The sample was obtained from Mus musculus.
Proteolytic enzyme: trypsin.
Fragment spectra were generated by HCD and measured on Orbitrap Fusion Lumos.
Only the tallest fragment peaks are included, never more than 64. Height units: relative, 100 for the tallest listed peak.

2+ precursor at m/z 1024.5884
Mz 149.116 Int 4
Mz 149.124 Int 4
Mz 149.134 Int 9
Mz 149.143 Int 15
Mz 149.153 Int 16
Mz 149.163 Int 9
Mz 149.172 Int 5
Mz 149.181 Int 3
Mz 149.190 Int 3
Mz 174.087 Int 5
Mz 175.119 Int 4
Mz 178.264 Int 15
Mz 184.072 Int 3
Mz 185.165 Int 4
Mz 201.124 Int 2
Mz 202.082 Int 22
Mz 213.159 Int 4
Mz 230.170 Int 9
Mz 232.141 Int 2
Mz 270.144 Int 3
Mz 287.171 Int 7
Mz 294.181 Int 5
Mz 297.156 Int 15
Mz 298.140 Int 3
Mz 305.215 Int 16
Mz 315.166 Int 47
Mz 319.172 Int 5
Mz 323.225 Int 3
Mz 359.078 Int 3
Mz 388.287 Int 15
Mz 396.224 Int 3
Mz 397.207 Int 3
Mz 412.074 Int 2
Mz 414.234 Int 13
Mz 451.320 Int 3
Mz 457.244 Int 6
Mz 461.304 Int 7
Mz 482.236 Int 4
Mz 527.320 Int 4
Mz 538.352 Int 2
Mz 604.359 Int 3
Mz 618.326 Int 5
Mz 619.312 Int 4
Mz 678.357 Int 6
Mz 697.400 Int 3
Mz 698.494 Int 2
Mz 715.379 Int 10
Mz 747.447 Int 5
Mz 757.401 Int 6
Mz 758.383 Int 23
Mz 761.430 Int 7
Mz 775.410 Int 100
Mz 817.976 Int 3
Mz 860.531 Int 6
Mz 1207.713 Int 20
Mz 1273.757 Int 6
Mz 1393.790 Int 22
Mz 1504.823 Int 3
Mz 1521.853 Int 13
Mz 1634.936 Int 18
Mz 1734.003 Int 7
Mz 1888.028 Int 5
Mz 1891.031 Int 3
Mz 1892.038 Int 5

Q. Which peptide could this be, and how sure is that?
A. NSLVLQWK(tmtpro)PPVYSGR
Probability: 99%

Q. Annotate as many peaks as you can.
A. 775.410: y7+ | 315.166: b3+ | 758.383: y7-NH3+ | 1393.790: y9+ | 202.082: b2+ | 1207.713: y8+ | 1634.936: y11+ | 305.215: intact tag | 297.156: b3-H2O+ | 1521.853: y10+ | 414.234: b4+ | 1734.003: y12+ | 761.430: y10++ | 287.171: a3+ | 678.357: y6+ | 1273.757: b8+ | 757.401: y7-H2O+ | 860.531: internal-LQWK(tmtpro) | 457.244: internal-PPVY | 294.181: internal-PPV | 747.447: internal-QWK(tmtpro) | 174.087: a2+ | 319.172: y3+ | 185.165: internal-LV-CO | 213.159: internal-LV | 175.119: y1+ | 527.320: b5+ | 482.236: y4+ | 184.072: b2-H2O+ | 817.976: y11++ | 604.359: y8++ | 697.400: y9++ | 1504.823: y10-NH3+ | 298.140: b3-NH3+ | 396.224: b4-H2O+ | 397.207: b4-NH3+ | 201.124: internal-SL | 232.141: y2+

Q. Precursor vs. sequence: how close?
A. Error in ppm: +4.1 (calculated m/z 1024.5842).

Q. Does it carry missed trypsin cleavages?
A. Zero missed sites.

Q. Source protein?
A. Myomesin-1 (Myom1, Q62234), residues 1035 to 1049.